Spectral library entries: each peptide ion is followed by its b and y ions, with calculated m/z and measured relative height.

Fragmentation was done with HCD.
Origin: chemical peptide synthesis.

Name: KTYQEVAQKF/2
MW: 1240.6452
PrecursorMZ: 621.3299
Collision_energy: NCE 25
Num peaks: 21
166.09 84 y(1)+
230.15 86 b(2)+
294.18 406 y(2)+
375.20 30 b(6)++
393.21 39 b(3)+
410.71 30 b(7)++
422.24 74 y(3)+
493.28 161 y(4)+
521.27 48 b(4)+
538.79 150 b(9)++
557.28 14 y(9)++
592.35 95 y(5)+
650.31 138 b(5)+
721.39 120 y(6)+
749.38 378 b(6)+
820.42 395 b(7)+
849.45 84 y(7)+
948.48 999 b(8)+
1012.51 268 y(8)+
1076.57 79 b(9)+
1113.56 365 y(9)+

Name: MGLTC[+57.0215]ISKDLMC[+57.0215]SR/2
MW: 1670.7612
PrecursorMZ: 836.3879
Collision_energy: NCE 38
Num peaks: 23
175.12 188 y(1)+
189.07 292 b(2)+
262.15 68 y(2)+
302.15 208 b(3)+
403.20 78 b(4)+
422.18 110 y(3)+
498.73 24 y(8)++
553.22 138 y(4)+
555.28 30 y(9)++
563.23 30 b(5)+
635.29 89 y(10)++
666.31 585 y(5)+
676.32 24 b(6)+
685.81 93 y(11)++
742.36 20 y(12)++
770.87 74 y(13)++
781.33 409 y(6)+
909.43 231 y(7)+
996.46 999 y(8)+
1006.47 35 b(9)+
1109.54 330 y(9)+
1269.57 292 y(10)+
1370.62 169 y(11)+

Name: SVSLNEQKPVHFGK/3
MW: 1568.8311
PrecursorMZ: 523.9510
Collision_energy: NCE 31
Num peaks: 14
147.11 300 y(1)+
176.10 114 y(3)++
187.11 265 b(2)+
204.13 84 y(2)+
351.20 142 y(3)+
488.26 103 y(4)+
592.31 223 y(10)++
648.86 121 y(11)++
683.86 153 b(12)++
684.38 260 y(6)+
692.37 999 y(12)++
741.91 36 y(13)++
812.48 43 y(7)+
1069.58 40 y(9)+

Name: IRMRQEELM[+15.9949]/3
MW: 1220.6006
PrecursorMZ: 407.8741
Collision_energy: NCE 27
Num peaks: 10
166.05 226 y(1)+
201.12 17 b(3)++
270.19 8 b(2)+
279.14 13 y(2)+
279.17 6 b(4)++
343.20 10 b(5)++
407.72 124 b(6)++
472.24 999 b(7)++
528.78 409 b(8)++
943.48 5 b(7)+

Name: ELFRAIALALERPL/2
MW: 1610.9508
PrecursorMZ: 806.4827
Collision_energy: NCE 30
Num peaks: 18
132.10 99 y(1)+
229.15 252 y(2)+
243.13 95 b(2)+
385.26 173 y(3)+
546.30 113 b(4)+
627.38 51 y(5)+
692.41 999 b(12)++
698.42 119 y(6)+
730.42 64 b(6)+
740.94 66 b(13)++
741.96 445 y(13)++
811.50 66 y(7)+
882.54 191 y(8)+
914.55 96 b(8)+
985.58 97 b(9)+
995.62 79 y(9)+
1066.66 138 y(10)+
1227.71 175 b(11)+

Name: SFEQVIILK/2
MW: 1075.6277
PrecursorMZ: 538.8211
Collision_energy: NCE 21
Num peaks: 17
147.11 152 y(1)+
235.11 589 b(2)+
260.20 149 y(2)+
364.15 140 b(3)+
373.28 214 y(3)+
421.77 124 y(7)++
486.36 172 y(4)+
492.21 62 b(4)+
495.31 124 y(8)++
585.43 154 y(5)+
591.28 107 b(5)+
704.36 93 b(6)+
713.49 332 y(6)+
817.45 72 b(7)+
842.53 999 y(7)+
930.53 45 b(8)+
989.60 9 y(8)+

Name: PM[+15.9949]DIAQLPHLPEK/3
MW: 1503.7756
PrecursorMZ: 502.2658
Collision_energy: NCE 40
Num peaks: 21
147.11 472 y(1)+
187.11 48 y(3)++
245.10 246 b(2)+
276.16 122 y(2)+
312.18 118 y(5)++
360.12 544 b(3)+
360.71 206 y(6)++
373.21 999 y(3)+
473.21 502 b(4)+
486.29 369 y(4)+
510.25 206 b(9)++
516.80 29 y(9)++
544.24 412 b(5)+
623.35 166 y(5)+
672.30 217 b(6)+
704.37 20 y(12)++
720.40 446 y(6)+
785.39 81 b(7)+
833.49 71 y(7)+
961.55 32 y(8)+
1032.58 90 y(9)+

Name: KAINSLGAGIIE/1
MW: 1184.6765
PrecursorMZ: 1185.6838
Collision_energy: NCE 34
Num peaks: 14
200.14 79 b(2)+
261.14 105 y(2)+
313.22 284 b(3)+
427.27 218 b(4)+
514.30 344 b(5)+
559.31 70 y(6)+
627.38 706 b(6)+
672.39 43 y(7)+
684.40 277 b(7)+
755.44 621 b(8)+
759.42 39 y(8)+
812.46 653 b(9)+
925.55 999 b(10)+
1038.63 421 b(11)+

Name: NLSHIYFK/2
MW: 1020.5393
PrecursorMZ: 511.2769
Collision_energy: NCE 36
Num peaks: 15
147.11 891 y(1)+
228.13 412 b(2)+
294.18 749 y(2)+
315.17 143 b(3)+
354.20 350 y(5)++
397.71 238 y(6)++
452.23 298 b(4)+
454.26 92 y(7)++
457.24 999 y(3)+
565.31 215 b(5)+
570.33 557 y(4)+
707.39 395 y(5)+
728.37 170 b(6)+
794.42 751 y(6)+
907.50 59 y(7)+

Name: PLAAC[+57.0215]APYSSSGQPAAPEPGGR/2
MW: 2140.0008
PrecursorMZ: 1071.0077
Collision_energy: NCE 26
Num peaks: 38
175.12 15 y(1)+
211.14 60 b(2)+
232.14 10 y(2)+
282.18 172 b(3)+
353.22 181 b(4)+
386.21 369 y(4)+
513.25 198 b(5)+
515.26 16 y(5)+
584.29 483 b(6)+
612.31 681 y(6)+
681.34 17 b(7)+
683.35 192 y(7)+
754.38 29 y(8)+
779.37 81 y(16)++
814.89 41 y(17)++
844.40 63 b(8)+
851.44 715 y(9)+
894.90 10 y(18)++
930.42 40 y(19)++
931.43 60 b(9)+
965.94 37 y(20)++
979.50 32 y(10)+
1018.47 38 b(10)+
1036.52 94 y(11)+
1105.50 35 b(11)+
1123.55 100 y(12)+
1210.58 113 y(13)+
1290.58 268 b(13)+
1297.61 131 y(14)+
1458.67 82 b(15)+
1460.68 58 y(15)+
1529.71 235 b(16)+
1557.73 999 y(16)+
1628.77 221 y(17)+
1755.80 100 b(18)+
1788.80 106 y(18)+
1859.83 43 y(19)+
1930.87 16 y(20)+

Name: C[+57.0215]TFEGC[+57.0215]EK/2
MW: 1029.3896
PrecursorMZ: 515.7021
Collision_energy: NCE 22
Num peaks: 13
147.11 62 y(1)+
262.09 555 b(2)+
276.16 26 y(2)+
385.16 75 y(6)++
409.15 76 b(3)+
435.69 16 y(7)++
436.19 30 y(3)+
493.21 395 y(4)+
538.20 107 b(4)+
622.25 317 y(5)+
769.32 999 y(6)+
870.37 137 y(7)+
884.29 25 b(7)+

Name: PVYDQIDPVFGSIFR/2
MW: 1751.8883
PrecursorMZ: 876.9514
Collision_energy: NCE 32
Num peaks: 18
175.12 359 y(1)+
197.13 673 b(2)+
322.19 58 y(2)+
360.19 133 b(3)+
435.27 34 y(3)+
475.22 237 b(4)+
579.32 132 y(5)+
603.28 190 b(5)+
716.36 126 b(6)+
726.39 165 y(6)+
825.46 57 y(7)+
831.39 170 b(7)+
922.51 999 y(8)+
1037.54 355 y(9)+
1150.63 166 y(10)+
1278.68 100 y(11)+
1393.71 152 y(12)+
1556.77 88 y(13)+